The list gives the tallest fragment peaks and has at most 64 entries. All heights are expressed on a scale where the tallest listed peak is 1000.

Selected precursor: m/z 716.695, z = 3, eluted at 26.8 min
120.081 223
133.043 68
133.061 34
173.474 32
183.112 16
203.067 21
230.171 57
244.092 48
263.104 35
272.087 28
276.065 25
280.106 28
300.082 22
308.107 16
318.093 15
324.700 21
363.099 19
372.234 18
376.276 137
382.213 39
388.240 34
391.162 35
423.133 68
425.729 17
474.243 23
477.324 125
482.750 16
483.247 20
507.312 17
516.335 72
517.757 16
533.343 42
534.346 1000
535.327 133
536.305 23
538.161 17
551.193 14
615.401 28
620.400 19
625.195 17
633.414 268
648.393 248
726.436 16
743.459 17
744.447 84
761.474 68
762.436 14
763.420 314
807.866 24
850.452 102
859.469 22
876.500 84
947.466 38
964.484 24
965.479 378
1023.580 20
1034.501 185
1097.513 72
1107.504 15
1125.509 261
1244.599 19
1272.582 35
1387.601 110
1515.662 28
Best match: [TMT6plex]-GTFLDSDC[Carbamidomethyl]FDQVGTK[TMT6plex] (0.99)
PTMs: a TMT 6/10/11-plex tag on the N-terminus, carbamidomethylation on C8 and a TMT 6/10/11-plex tag on K15
Bond coverage: 12 of 14
Species: Chlamydomonas reinhardtii
Ions assigned: 120.081 imm F, 133.043 imm C(cam), 203.067 int DS, 230.171 cleaved tag, 244.092 int DQ, 263.104 int FD, 276.065 int DC[Carbamidomethyl], 300.082 int DSD-H2O, 308.107 int C[Carbamidomethyl]F, 318.093 int DSD, 363.099 int SDC[Carbamidomethyl], 372.234 y5-H2O++, 376.276 y1, 388.240 b2, 391.162 int FDQ, 423.133 int DC[Carbamidomethyl]F, 477.324 y2, 507.312 a3, 516.335 y3-H2O, 534.346 y3, 538.161 int DC[Carbamidomethyl]FD, 551.193 int C[Carbamidomethyl]FDQ, 615.401 y4-H2O, 620.400 a4, 633.414 y4, 648.393 b4, 743.459 y5-H2O, 744.447 y5-NH3, 761.474 y5, 763.420 b5, 850.452 b6, 859.469 y6-NH3, 876.500 y6, 947.466 b7-H2O, 965.479 b7, 1097.513 a8, 1107.504 b8-H2O, 1125.509 b8, 1272.582 b9, 1387.601 b10, 1515.662 b11

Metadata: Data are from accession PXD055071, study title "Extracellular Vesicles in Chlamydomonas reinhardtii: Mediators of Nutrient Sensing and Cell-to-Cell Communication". The biological material was derived from Chlamydomonas reinhardtii. Peptides were generated by digestion with trypsin. Fragment spectra were generated by HCD and measured on Orbitrap Fusion.